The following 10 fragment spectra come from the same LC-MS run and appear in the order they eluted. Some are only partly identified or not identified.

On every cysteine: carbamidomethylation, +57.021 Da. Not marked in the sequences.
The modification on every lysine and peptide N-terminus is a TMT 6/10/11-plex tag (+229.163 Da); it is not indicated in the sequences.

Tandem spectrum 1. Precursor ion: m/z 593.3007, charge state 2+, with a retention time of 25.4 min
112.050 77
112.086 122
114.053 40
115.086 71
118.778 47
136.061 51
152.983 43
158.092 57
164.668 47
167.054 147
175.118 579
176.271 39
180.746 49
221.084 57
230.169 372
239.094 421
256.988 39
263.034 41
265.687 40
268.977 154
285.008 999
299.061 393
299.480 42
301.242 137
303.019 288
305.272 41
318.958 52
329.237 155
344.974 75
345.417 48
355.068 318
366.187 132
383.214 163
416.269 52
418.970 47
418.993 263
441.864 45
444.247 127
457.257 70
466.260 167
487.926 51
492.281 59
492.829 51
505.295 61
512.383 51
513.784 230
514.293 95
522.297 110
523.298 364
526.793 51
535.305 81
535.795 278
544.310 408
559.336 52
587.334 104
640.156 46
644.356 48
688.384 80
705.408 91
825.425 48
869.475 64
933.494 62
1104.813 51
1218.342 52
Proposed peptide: VSGNTS[Phospho]RR
Est. probability: 0.85
Close rivals: VSGNT[Phospho]SRR, probability 0.10
The doubt is over which residue is modified.
PTMs: phosphorylation on S6
Theoretical neutral mass: 1184.5866 Da
Matched intensity: 25%
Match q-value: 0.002
Organism: Homo sapiens
Peak assignments (first sequence): 175.118 (y1) | 544.310 (prec-H3PO4^2) | 230.169 (intact tag) | 329.237 (b1) | 301.242 (a1) | 112.086 (immonium R-NH3) | 587.334 (b4) | 688.384 (b5) | 457.257 (b7-H3PO4^2) | 158.092 (y1-NH3) | 559.336 (a4) | 416.269 (b2)

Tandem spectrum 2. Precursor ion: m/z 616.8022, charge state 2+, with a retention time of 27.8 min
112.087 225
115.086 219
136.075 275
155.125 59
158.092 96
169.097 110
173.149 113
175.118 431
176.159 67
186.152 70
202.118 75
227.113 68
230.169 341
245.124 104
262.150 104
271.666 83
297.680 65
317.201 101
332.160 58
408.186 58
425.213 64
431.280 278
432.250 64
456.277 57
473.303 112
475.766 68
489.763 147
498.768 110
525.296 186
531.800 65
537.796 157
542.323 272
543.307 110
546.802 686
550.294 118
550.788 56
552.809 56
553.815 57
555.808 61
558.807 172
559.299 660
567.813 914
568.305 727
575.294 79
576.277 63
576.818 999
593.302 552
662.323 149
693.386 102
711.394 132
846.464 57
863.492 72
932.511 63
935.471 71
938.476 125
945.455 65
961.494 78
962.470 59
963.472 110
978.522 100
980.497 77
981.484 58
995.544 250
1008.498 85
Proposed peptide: SRS[Phospho]PAYSR
Est. probability: 0.99
PTMs: phosphorylation on S3
Theoretical neutral mass: 1231.5913 Da
Matched intensity: 36%
Organism: Homo sapiens
Peak assignments: 567.813 (prec-H3PO4^2) | 593.302 (y5) | 175.118 (y1) | 230.169 (intact tag) | 136.075 (immonium Y) | 542.323 (b3-H3PO4) | 112.087 (immonium R-NH3) | 662.323 (y6-H3PO4) | 473.303 (b2) | 262.150 (y2) | 245.124 (y2-NH3) | 317.201 (b1) | 158.092 (y1-NH3) | 575.294 (y5-H2O) | 425.213 (y3) | 576.277 (y5-NH3) | 408.186 (y3-NH3) | 332.160 (PAY internal) | 456.277 (b2-NH3)

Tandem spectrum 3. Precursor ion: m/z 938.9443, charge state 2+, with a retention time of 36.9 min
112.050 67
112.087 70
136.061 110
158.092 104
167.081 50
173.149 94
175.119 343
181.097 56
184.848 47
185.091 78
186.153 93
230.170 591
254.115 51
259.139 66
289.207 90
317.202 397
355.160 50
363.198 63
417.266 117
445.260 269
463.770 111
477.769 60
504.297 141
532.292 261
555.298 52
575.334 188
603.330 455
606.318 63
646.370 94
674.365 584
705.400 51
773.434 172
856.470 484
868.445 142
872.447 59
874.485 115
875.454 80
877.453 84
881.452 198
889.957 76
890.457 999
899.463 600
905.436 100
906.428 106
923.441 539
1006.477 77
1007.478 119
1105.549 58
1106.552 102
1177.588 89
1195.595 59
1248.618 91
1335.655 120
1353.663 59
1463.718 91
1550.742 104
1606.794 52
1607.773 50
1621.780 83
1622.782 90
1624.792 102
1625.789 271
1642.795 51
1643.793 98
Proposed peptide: SQSAAVT[Phospho]PSSTTSSTR
Est. probability: 0.95
PTMs: phosphorylation on T7
Theoretical neutral mass: 1875.8778 Da
Matched intensity: 53%
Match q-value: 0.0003
Organism: Homo sapiens
Peak assignments: 230.170 (intact tag) | 674.365 (b5) | 923.441 (y9) | 856.470 (b7-H3PO4) | 603.330 (b4) | 317.202 (b1) | 175.119 (y1) | 445.260 (b2) | 532.292 (b3) | 575.334 (a4) | 773.434 (b6) | 504.297 (a3) | 417.266 (a2) | 158.092 (y1-NH3) | 905.436 (y9-H2O) | 646.370 (a5) | 289.207 (a1) | 185.091 (PS internal) | 1006.477 (y10-H3PO4) | 889.957 (prec-H3PO4^2) | 112.087 (immonium R-NH3) | 259.139 (y2-NH3) | 363.198 (y3) | 1105.549 (y11-H3PO4) | 167.081 (PS-H2O internal)

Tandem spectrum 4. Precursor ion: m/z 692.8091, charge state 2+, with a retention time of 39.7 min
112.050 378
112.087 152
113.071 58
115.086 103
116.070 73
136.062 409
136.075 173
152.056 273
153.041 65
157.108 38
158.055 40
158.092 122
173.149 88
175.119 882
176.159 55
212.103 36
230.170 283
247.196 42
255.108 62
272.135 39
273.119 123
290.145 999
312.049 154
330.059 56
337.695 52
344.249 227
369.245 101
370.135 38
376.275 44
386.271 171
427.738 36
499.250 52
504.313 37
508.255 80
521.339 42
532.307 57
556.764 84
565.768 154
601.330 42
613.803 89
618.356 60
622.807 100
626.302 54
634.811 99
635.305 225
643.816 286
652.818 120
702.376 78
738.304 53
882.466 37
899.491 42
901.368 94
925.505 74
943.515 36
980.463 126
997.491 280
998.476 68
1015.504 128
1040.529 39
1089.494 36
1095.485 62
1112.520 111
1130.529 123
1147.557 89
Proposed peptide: RYS[Phospho]TYDDR
Est. probability: 0.75
Close rivals: RYST[Phospho]YDDR, probability 0.20
The doubt is over which residue is modified.
Organism: Homo sapiens
Peak assignments (first sequence): 290.145 (y2) | 175.119 (y1) | 643.816 (prec-H3PO4^2) | 230.170 (intact tag) | 997.491 (b6-H3PO4) | 136.075 (immonium Y) | 386.271 (b1) | 112.087 (immonium R-NH3) | 273.119 (y2-NH3) | 158.092 (y1-NH3) | 1112.520 (b7-H3PO4) | 901.368 (y7-H3PO4) | 556.764 (b7-H3PO4^2) | 618.356 (b3-H3PO4) | 532.307 (b2-NH3) | 738.304 (y6-H3PO4) | 499.250 (b6-H3PO4^2) | 521.339 (a2) | 272.135 (y2-H2O) | 157.108 (y1-H2O) | 882.466 (b5-H3PO4)

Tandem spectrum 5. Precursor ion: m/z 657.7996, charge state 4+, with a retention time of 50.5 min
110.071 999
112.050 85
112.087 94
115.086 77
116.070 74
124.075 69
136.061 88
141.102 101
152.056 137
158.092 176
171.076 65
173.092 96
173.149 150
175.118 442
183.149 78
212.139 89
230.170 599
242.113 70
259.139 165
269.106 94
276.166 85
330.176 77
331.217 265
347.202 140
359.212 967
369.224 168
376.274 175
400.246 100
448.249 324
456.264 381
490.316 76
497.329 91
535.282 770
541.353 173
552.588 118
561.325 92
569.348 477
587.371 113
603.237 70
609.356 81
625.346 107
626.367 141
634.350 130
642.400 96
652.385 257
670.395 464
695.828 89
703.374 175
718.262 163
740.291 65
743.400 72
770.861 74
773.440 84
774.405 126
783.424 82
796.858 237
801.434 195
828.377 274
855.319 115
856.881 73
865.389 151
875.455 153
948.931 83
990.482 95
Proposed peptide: EPLTMHSDREDDTAS[Phospho]VSTATR
Est. probability: 0.99
PTMs: phosphorylation on S15
Theoretical neutral mass: 2627.1737 Da
Matched intensity: 77%
Organism: Homo sapiens
Peak assignments: 110.071 (immonium H) | 359.212 (b1) | 535.282 (y5) | 230.170 (intact tag) | 569.348 (b3) | 670.395 (b4) | 175.118 (y1) | 456.264 (b2) | 448.249 (y4) | 828.377 (b12^2) | 331.217 (a1) | 652.385 (b4-H2O) | 796.858 (y15-H3PO4^2) | 801.434 (b5) | 158.092 (y1-NH3) | 703.374 (y7-H3PO4) | 541.353 (a3) | 259.139 (y2-NH3) | 875.455 (y9-H3PO4) | 865.389 (y16-H3PO4^2) | 347.202 (y3) | 634.350 (y6) | 774.405 (y8-H3PO4) | 552.588 (b12^3) | 642.400 (a4) | 173.092 (TA internal) | 990.482 (y10-H3PO4) | 269.106 (MH internal) | 112.087 (immonium R-NH3) | 695.828 (y13-H3PO4^2) | 276.166 (y2) | 773.440 (a5) | 948.931 (b15-H3PO4^2) | 783.424 (b5-H2O) | 330.176 (y3-NH3) | 770.861 (b11^2)

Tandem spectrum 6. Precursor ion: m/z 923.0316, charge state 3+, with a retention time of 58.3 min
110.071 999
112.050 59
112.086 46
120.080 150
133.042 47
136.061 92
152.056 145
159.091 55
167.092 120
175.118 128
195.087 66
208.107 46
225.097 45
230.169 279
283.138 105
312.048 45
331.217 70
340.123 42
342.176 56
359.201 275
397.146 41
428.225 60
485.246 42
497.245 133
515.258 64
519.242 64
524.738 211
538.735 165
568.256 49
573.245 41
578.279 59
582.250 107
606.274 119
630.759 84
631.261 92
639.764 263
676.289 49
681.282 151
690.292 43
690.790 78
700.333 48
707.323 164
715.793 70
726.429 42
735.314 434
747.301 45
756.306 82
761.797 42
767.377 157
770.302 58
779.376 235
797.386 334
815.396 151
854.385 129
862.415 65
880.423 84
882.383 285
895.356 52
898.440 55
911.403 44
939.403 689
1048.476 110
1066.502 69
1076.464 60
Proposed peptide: ECSEFGHSDTCWM[Oxidation]PGQSS[Phospho]PSR
Est. probability: 0.95
PTMs: oxidation on M13 and phosphorylation on S18
Theoretical neutral mass: 2766.0713 Da
Matched intensity: 74%
Organism: Homo sapiens
Peak assignments: 110.071 (immonium H) | 939.403 (b6) | 735.314 (b4) | 797.386 (y8-H3PO4) | 882.383 (b5) | 230.169 (intact tag) | 359.201 (y3) | 639.764 (b9^2) | 538.735 (b7^2) | 707.323 (a4) | 681.282 (b10-H2O^2) | 120.080 (immonium F) | 854.385 (a5) | 175.118 (y1) | 167.092 (GH-CO internal) | 606.274 (b3) | 582.250 (b8^2) | 283.138 (PGQ internal) | 631.261 (b9-H2O^2 13C) | 630.759 (b9-H2O^2) | 331.217 (a1) | 195.087 (GH internal) | 515.258 (y5-H3PO4) | 519.242 (b2) | 428.225 (y4-H3PO4) | 1076.464 (b7) | 578.279 (a3) | 770.302 (b11^2) | 342.176 (y3-NH3) | 159.091 (immonium W) | 895.356 (y8) | 700.333 (y7-H3PO4) | 133.042 (immonium C(cam)) | 112.086 (immonium R-NH3) | 225.097 (HS internal) | 911.403 (a6) | 690.292 (b10^2) | 340.123 (HSD internal) | 573.245 (b8-H2O^2) | 397.146 (GHSD internal)

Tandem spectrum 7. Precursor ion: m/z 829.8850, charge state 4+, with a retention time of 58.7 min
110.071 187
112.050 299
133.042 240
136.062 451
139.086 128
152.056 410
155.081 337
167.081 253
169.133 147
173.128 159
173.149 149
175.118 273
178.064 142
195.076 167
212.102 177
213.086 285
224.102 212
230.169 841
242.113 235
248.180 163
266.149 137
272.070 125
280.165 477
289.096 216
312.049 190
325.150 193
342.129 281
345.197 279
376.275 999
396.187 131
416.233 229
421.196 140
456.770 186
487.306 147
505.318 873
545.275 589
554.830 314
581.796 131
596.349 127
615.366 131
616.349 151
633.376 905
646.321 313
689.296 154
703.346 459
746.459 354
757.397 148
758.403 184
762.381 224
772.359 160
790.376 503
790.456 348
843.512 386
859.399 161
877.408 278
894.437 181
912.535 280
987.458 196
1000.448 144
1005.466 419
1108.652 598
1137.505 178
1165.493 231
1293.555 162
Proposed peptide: DAETGSSQCQTPGSTASSEPVS[Phospho]PLQEK
Est. probability: 0.99
PTMs: phosphorylation on S22
Theoretical neutral mass: 3315.5220 Da
Matched intensity: 65%
Organism: Homo sapiens
Peak assignments: 376.275 (y1) | 633.376 (y3) | 505.318 (y2) | 230.169 (intact tag) | 1108.652 (y8-H3PO4) | 545.275 (b3) | 790.376 (b6) | 703.346 (b5) | 1005.466 (b8) | 843.512 (y5) | 746.459 (y4) | 155.081 (PG internal) | 554.830 (y8-H3PO4^2) | 646.321 (b4) | 912.535 (y6-H3PO4) | 345.197 (b1) | 877.408 (b7) | 133.042 (immonium C(cam)) | 242.113 (PGS internal) | 1165.493 (b9) | 416.233 (b2) | 762.381 (a6) | 289.096 (QC internal) | 224.102 (PGS-H2O internal) | 987.458 (b8-H2O) | 456.770 (y6-H3PO4^2) | 1137.505 (a9) | 1293.555 (b10) | 859.399 (b7-H2O) | 772.359 (b6-H2O) | 616.349 (y3-NH3) | 487.306 (y2-H2O) | 615.366 (y3-H2O)

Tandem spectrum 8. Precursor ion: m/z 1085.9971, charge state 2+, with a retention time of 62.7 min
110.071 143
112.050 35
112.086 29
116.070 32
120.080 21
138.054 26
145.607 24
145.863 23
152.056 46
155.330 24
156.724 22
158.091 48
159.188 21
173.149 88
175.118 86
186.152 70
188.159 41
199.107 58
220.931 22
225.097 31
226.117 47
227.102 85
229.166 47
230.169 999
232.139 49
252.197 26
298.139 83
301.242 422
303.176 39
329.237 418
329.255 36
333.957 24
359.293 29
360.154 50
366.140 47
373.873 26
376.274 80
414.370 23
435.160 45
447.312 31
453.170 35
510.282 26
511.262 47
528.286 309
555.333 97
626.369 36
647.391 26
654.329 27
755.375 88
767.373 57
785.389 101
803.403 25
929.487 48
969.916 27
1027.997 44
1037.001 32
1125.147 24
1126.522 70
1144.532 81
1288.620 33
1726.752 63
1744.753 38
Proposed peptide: VPEASSEPFDTSS[Phospho]PQAGR
Est. probability: 0.80
Close rivals: VPEASSEPFDT[Phospho]SSPQAGR, probability 0.10; VPEASSEPFDTS[Phospho]SPQAGR, probability 0.10
The doubt is over which residue is modified.
Organism: Homo sapiens
Peak assignments (first sequence): 230.169 (intact tag) | 301.242 (a1) | 329.237 (b1) | 528.286 (y5) | 785.389 (y8-H3PO4) | 555.333 (b3) | 175.118 (y1) | 298.139 (PEA internal) | 1144.532 (y11-H3PO4) | 360.154 (PFD internal) | 232.139 (y2) | 158.091 (y1-NH3) | 511.262 (y5-NH3) | 303.176 (y3) | 1744.753 (y17-H3PO4) | 626.369 (b4) | 1288.620 (b10) | 1037.001 (prec-H3PO4^2) | 112.086 (immonium R-NH3) | 120.080 (immonium F)

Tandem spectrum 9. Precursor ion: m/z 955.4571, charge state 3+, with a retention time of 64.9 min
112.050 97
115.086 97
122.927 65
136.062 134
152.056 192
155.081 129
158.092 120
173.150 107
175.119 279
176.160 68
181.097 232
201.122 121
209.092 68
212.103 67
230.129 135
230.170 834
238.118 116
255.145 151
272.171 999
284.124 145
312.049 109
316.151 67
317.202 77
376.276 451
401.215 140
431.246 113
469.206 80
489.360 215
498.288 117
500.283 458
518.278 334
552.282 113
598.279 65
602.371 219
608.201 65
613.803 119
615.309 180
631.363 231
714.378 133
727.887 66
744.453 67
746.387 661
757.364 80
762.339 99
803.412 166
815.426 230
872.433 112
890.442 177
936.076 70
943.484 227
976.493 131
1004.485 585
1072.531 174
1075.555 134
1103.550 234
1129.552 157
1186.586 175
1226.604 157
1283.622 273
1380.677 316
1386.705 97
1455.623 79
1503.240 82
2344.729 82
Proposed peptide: SNSIDGSNVTVT[Phospho]PGPGEQTVDVEPR
Est. probability: 0.80
Close rivals: SNSIDGSNVT[Phospho]VTPGPGEQTVDVEPR, probability 0.20
The doubt is over which residue is modified.
Organism: Homo sapiens
Peak assignments (first sequence): 272.171 (y2) | 230.170 (intact tag) | 746.387 (b5) | 1004.485 (b8) | 500.283 (y4) | 518.278 (b3) | 1380.677 (y13) | 175.119 (y1) | 1283.622 (y12) | 1103.550 (b9) | 631.363 (b4) | 815.426 (y7) | 943.484 (y8) | 615.309 (y5) | 890.442 (b7) | 1186.586 (b10-H2O) | 1072.531 (y9) | 803.412 (b6) | 1226.604 (y11) | 1129.552 (y10) | 255.145 (y2-NH3) | 284.124 (PGE internal) | 401.215 (y3) | 1075.555 (a9) | 714.378 (y6) | 976.493 (a8) | 155.081 (PG internal) | 201.122 (SI internal) | 158.092 (y1-NH3) | 613.803 (y11^2) | 431.246 (b2) | 872.433 (b7-H2O) | 1386.705 (b12-H3PO4) | 317.202 (b1) | 212.103 (GPG internal) | 316.151 (SID internal) | 598.279 (y5-NH3)

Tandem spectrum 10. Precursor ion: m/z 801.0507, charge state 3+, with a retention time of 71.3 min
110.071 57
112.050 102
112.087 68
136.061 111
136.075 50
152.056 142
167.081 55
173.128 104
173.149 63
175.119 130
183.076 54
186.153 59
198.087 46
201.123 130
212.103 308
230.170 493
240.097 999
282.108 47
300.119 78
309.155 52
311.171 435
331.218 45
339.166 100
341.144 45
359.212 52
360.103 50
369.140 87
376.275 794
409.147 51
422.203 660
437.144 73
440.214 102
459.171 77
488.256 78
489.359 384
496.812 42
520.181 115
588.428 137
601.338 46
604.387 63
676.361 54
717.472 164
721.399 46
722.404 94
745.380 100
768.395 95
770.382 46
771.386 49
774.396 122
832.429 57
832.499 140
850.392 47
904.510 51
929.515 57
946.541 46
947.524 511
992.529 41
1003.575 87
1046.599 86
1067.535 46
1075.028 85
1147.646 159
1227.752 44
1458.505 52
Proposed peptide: EEIS[Phospho]GSPERDICDDIK
Est. probability: 0.80
Close rivals: EEISGS[Phospho]PERDICDDIK, probability 0.15
The doubt is over which residue is modified.
Organism: Homo sapiens
Peak assignments (first sequence): 376.275 (y1) | 230.170 (intact tag) | 489.359 (y2) | 745.380 (y10^2) | 768.395 (prec-H3PO4^3) | 488.256 (b2) | 112.087 (immonium R-NH3) | 604.387 (y3) | 359.212 (b1) | 850.392 (b13-H3PO4^2) | 601.338 (b3) | 331.218 (a1) | 992.529 (y6)

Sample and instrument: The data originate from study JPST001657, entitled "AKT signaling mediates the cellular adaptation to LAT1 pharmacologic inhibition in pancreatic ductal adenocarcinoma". The specimen is from Homo sapiens. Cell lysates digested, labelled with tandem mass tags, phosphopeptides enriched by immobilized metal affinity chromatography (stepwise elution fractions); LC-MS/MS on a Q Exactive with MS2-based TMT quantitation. Digestion was done with trypsin. Spectrometer: Q Exactive.